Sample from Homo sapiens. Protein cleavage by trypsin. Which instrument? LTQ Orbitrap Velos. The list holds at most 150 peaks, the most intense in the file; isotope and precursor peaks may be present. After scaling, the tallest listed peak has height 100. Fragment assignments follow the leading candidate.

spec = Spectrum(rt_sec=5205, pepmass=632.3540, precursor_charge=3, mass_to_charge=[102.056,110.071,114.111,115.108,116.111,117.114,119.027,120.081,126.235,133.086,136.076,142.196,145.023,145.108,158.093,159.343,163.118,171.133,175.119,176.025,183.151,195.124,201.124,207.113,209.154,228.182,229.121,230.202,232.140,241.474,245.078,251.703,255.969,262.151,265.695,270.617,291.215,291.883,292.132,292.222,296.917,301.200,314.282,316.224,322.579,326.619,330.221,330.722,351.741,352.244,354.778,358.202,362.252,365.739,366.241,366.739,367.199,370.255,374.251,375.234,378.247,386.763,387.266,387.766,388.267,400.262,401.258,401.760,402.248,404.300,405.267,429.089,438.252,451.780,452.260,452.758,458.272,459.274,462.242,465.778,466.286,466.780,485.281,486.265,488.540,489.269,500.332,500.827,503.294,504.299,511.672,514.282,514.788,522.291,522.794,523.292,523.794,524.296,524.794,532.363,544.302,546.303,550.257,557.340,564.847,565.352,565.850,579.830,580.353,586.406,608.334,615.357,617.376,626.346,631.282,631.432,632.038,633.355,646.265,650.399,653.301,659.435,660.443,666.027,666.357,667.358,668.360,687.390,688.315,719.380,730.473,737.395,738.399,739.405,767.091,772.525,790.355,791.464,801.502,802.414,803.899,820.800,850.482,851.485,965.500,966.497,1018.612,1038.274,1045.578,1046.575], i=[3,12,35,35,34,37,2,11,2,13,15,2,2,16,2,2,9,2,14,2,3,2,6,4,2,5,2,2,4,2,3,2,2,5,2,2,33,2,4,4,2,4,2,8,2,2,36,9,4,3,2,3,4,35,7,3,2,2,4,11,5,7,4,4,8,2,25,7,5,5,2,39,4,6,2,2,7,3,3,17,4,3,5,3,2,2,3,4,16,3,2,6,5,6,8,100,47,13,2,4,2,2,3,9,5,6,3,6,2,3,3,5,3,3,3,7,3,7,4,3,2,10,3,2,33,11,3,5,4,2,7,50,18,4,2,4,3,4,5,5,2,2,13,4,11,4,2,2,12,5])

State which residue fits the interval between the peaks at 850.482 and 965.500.
With a residue mass of 115.027, aspartate (D) matches the gap of 115.018.

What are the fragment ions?
m/z 175.119: y1+
m/z 262.151: y2+
m/z 375.234: y3+
m/z 503.294: y4+
m/z 666.357: y5+
m/z 737.395: y6+
m/z 850.482: y7+
m/z 965.500: y8+
m/z 209.154: b1++
m/z 265.695: b2++
m/z 659.435: b3+
m/z 330.221: b3++
m/z 730.473: b4+
m/z 365.739: b4++
m/z 801.502: b5+
m/z 401.258: b5++
m/z 465.778: b6++
m/z 1045.578: b7+
m/z 523.292: b7++
m/z 579.830: b8++
m/z 615.357: b9++
m/z 158.093: y1-NH3+
m/z 485.281: y4-H2O+
m/z 486.265: y4-NH3+
m/z 719.380: y6-H2O+
m/z 514.282: b7-H2O++
m/z 626.346: prec-H2O+++
m/z 201.124: internal LS
m/z 229.121: internal DI
m/z 245.078: internal ED
m/z 102.056: immonium E
m/z 136.076: immonium Y
m/z 145.108: tag ion
m/z 114.111: tag reporter
m/z 115.108: tag reporter
m/z 116.111: tag reporter
m/z 117.114: tag reporter
m/z 330.722: b3++ 13C
m/z 366.241: b4++ 13C
m/z 366.739: b4++ 13C2
m/z 401.760: b5++ 13C
m/z 504.299: y4+ 13C
m/z 514.788: b7-H2O++ 13C
m/z 523.794: b7++ 13C
m/z 524.296: b7++ 13C2
m/z 524.794: b7++ 13C3
m/z 660.443: b3+ 13C
m/z 667.358: y5+ 13C
m/z 668.360: y5+ 13C2
m/z 738.399: y6+ 13C
m/z 739.405: y6+ 13C2
m/z 851.485: y7+ 13C
m/z 966.497: y8+ 13C
m/z 1046.575: b7+ 13C

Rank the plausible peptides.
- [iTRAQ4plex]-K[iTRAQ4plex]LEAAEDIAYQLSR, 0.99